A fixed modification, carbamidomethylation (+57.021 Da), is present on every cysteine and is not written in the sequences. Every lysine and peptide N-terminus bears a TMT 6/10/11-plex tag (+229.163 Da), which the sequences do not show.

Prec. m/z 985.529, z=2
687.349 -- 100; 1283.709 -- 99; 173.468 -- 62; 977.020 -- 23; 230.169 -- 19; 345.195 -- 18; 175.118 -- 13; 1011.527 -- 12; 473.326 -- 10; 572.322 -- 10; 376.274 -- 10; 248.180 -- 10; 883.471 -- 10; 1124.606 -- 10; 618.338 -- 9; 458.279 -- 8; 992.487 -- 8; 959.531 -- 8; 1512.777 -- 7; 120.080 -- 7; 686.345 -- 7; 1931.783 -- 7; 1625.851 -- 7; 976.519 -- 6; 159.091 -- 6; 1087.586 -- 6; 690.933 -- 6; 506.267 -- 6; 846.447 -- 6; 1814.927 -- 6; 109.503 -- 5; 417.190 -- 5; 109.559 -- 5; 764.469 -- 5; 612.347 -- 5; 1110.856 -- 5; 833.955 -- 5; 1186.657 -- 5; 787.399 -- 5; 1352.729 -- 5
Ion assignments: y1+ (175.118); tag ion (230.169); b1+ (345.195); y3-NH3+ (417.190); b2+ (458.279); b3+ (572.322); y5+ (618.338); b4+ (687.349); y7+ (846.447); b6+ (883.471); y8+ (959.531); p-H2O++ (976.519); p-NH3++ (977.020); b7+ (1011.527); y9+ (1087.586); b8+ (1124.606); y10+ (1186.657); y11+ (1283.709); b10+ (1352.729); y13+ (1512.777); y14+ (1625.851)
Best hit: DLNDPVQIVEAIMQR
Chance of being right: 99%
Next best: nothing close
PTMs: only the fixed ones
Chemical formula: C82[13C]4H145N22[15N]O27S
Matched intensity: 68%
Backbone bonds with an ion: 10 of 14
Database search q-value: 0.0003
Protein match: Cytokinesis protein sepa-like protein (CTHT_0028150, G0S7H4)
Species: Chaetomium thermophilum
Observed mass: 1969.043 Da
Stretches of unproven order: V9-E10, A11-Q14

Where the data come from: The sample material stems from Thermochaetoides thermophila. Conditions of this sample: strain: CGMCC 3.17990; material: mycelium; medium: CCM medium; time: 3 days growth; temperature: 30, 50 and 55 °C mixed in one TMT set; fraction: 6. Protein digestion was performed with trypsin. The spectra come from Q Exactive Plus, and fragmentation was by HCD.